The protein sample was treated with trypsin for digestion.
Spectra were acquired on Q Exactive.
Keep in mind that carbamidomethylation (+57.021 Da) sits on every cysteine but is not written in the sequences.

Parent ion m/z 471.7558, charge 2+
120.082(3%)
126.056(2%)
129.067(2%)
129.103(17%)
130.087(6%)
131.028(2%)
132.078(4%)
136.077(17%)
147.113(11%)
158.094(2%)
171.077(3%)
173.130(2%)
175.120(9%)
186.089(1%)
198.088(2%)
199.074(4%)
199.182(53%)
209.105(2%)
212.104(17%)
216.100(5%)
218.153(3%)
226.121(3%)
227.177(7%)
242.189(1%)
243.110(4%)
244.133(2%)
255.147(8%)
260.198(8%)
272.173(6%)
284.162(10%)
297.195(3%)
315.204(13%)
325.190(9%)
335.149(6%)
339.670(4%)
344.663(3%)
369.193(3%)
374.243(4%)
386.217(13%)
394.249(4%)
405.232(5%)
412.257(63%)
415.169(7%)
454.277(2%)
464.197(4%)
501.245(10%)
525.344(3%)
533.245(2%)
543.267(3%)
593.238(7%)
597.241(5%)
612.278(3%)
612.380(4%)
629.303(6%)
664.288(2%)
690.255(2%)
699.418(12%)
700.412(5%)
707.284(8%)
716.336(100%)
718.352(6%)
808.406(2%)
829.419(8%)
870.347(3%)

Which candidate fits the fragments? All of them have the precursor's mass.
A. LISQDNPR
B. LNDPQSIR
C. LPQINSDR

A: LISQDNPR.

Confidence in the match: 99%
Peak identities:
158.09	y1-NH3
175.12	y1
198.09	internal SQ-H2O
199.18	a2
212.10	internal NP
216.10	internal SQ
227.18	b2
255.15	y2-NH3
272.17	y2
369.19	y3-NH3
386.22	y3
501.25	y4
612.28	y5-NH3
629.30	y5
716.34	y6
829.42	y7